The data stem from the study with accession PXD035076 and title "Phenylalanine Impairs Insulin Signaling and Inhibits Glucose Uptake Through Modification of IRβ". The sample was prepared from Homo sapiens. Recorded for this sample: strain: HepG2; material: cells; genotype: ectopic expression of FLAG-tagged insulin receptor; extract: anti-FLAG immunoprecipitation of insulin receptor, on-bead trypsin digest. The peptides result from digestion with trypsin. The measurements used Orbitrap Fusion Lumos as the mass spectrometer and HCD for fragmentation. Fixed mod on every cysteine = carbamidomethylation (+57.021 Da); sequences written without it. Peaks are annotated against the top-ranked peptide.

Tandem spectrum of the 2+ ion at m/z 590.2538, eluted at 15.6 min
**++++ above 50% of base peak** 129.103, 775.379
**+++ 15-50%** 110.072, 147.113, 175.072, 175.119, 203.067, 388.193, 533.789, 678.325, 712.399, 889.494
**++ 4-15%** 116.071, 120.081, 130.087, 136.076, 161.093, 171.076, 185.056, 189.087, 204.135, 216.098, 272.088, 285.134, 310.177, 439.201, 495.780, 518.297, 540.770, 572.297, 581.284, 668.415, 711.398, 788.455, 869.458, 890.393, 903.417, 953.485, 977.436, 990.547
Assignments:
m/z 175.119: y1
m/z 518.297: y4
m/z 678.325: y5
m/z 775.379: y6
m/z 388.193: y6 2+
m/z 977.436: y8
m/z 203.067: b2
m/z 185.056: b2-H2O
m/z 272.088: b3-H2O
m/z 175.072: a2
What it could be:
#1 DSSDPCTIER (confident, 99%)
PTMs: only the fixed ones | Chemical formula: C45H74N14O21S | Theoretical neutral mass: 1178.4874 Da | Cleavages seen: 5 of 9 | Stretches of unproven order: D1-S2, S3-D4, T7-E9